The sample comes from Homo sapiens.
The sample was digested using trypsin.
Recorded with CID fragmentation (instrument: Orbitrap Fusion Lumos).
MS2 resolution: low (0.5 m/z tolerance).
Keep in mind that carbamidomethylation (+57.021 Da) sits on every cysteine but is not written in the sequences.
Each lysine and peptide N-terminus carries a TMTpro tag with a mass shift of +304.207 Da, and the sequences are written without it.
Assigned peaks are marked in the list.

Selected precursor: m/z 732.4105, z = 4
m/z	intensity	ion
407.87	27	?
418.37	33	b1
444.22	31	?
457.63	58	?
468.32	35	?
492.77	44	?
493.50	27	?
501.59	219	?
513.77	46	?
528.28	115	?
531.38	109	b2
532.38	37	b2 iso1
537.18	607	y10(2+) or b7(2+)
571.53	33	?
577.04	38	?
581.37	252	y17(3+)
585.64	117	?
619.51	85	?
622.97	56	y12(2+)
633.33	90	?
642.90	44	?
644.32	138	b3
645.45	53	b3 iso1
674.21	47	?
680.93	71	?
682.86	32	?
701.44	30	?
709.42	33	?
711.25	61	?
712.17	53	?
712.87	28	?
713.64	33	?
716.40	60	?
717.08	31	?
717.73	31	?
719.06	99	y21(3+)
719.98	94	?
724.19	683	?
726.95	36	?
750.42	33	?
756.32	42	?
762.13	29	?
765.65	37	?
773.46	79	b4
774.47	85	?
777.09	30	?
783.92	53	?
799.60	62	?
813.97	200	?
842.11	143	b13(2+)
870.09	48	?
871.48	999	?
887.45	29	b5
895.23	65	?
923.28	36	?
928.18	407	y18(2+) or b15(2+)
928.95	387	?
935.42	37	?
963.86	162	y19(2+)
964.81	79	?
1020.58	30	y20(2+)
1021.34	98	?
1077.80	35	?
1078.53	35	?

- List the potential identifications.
  LLLENNANPNLATTAGHTPLHIAAR
Confidence: 98%

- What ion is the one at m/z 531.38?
  Ion b2 is the peak at m/z 531.38: the first 2 residues (LL), charge 1+.